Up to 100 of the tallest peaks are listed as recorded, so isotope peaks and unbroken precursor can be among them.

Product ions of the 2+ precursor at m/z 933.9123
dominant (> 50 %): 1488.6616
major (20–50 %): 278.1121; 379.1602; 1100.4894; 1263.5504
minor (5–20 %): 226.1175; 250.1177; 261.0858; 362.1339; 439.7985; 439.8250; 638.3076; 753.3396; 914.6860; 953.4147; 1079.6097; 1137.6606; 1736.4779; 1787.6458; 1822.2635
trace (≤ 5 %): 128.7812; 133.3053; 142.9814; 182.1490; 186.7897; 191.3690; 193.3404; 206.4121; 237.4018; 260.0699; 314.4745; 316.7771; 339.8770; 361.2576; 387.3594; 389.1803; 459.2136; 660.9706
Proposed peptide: NYTPQYFAEDFDQTK
Estimated probability: 0.99
Mods: none
Elemental formula: C85H115N19O29
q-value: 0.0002
Observed mass: 1865.810 Da
Residues whose order the peaks leave open: N1-Y2, P4-Q5, A8-E9, F11-K15
Peaks accounted for: {"638.3076": "y(5)", "753.3396": "y(6)", "953.4147": "y(8)", "1100.4894": "y(9)", "1263.5504": "y(10)", "1488.6616": "y(12)", "278.1121": "b(2)", "379.1602": "b(3)", "261.0858": "b(2)-NH3", "362.1339": "b(3)-NH3", "250.1177": "a(2)", "226.1175": "internal PQ", "389.1803": "internal PQY"}

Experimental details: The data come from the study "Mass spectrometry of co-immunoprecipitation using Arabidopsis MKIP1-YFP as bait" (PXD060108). The specimen is from Arabidopsis thaliana. Recorded for this sample: strain: Col-0; extract: anti-YFP co-immunoprecipitate. Peptides were generated by digestion with trypsin. The experiment used Q Exactive as its mass spectrometer. Multiply charged fragments may be listed at their singly charged m/z, since the data were charge-deconvoluted.